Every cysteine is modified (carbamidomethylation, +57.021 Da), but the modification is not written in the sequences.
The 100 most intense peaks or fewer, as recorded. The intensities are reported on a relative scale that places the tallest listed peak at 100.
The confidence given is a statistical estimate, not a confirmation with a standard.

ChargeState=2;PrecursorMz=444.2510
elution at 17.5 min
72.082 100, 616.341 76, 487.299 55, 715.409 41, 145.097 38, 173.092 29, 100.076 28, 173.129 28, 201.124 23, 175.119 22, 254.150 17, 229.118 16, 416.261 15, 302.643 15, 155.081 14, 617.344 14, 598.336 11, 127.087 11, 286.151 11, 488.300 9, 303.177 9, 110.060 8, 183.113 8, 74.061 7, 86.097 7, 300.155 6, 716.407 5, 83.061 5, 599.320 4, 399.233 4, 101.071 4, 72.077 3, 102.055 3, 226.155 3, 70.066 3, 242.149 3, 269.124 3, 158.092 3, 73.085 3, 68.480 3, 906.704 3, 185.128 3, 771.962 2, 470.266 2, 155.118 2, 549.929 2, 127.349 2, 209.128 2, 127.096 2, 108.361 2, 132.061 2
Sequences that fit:
1. ATVEALQR 0.99
Theoretical neutral mass: 886.4872 Da | Error: +0.2 ppm | Explained intensity: 85% | Measured neutral mass: 886.487 Da
Annotated peaks: 175.119: y1, 303.177: y2, 416.261: y3, 487.299: y4, 616.341: y5, 715.409: y6, 173.092: b2, 158.092: y1-NH3, 286.151: y2-NH3, 399.233: y3-NH3, 598.336: y5-H2O, 599.320: y5-NH3, 155.081: b2-H2O, 254.150: b3-H2O, 145.097: a2, 173.129: TV-CO internal, 183.113: TV-H2O internal, 185.128: AL internal, 201.124: TV internal, 229.118: VE internal, 242.149: LQ internal, 300.155: VEA internal, 72.082: immonium V, 74.061: immonium T, 86.097: immonium L/I, 101.071: immonium Q, 102.055: immonium E, 73.085: immonium V 13C, 488.300: y4 13C, 617.344: y5 13C, 716.407: y6 13C

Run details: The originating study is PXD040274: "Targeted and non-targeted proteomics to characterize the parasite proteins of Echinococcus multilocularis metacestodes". Organism of origin: Echinococcus multilocularis. Sample details: material: metacestode vesicle tissue; method: nanoLC C18, Q Exactive, data-dependent label-free. Protease used: trypsin. For these spectra the fragmentation method was HCD.